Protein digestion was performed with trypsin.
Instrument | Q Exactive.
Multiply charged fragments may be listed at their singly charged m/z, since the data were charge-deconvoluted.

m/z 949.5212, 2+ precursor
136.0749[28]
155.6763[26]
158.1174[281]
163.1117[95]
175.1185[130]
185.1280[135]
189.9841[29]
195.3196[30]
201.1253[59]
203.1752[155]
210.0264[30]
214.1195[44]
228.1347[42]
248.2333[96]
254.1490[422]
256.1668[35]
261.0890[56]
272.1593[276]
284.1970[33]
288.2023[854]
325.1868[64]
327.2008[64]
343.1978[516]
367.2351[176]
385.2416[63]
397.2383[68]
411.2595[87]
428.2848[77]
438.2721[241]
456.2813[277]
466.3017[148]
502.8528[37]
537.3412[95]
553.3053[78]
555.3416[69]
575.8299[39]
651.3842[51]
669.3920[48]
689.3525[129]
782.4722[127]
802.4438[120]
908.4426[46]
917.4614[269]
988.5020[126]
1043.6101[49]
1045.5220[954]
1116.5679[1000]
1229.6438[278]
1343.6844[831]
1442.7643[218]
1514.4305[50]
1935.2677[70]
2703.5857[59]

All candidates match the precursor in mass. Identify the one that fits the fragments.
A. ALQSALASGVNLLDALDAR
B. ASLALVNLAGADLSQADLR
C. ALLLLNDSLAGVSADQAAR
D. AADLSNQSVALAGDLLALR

B
Per candidate, the matched b and y ions number 2 for A, 17 for B, 2 for C and 2 for D.

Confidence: 98%
Peak identities: 175.1185 y1; 288.2023 y2; 689.3525 y6; 802.4438 y7; 917.4614 y8; 988.5020 y9; 1045.5220 y10; 1116.5679 y11; 1229.6438 y12; 1343.6844 y13; 1442.7643 y14; 272.1593 b3; 343.1978 b4; 456.2813 b5; 555.3416 b6; 669.3920 b7; 782.4722 b8; 254.1490 b3-H2O; 325.1868 b4-H2O; 438.2721 b5-H2O; 537.3412 b6-H2O; 651.3842 b7-H2O; 428.2848 a5; 185.1280 internal LA; 214.1195 internal VN; 228.1347 internal NL; 284.1970 internal ALV; 327.2008 internal LVN; 385.2416 internal SLAL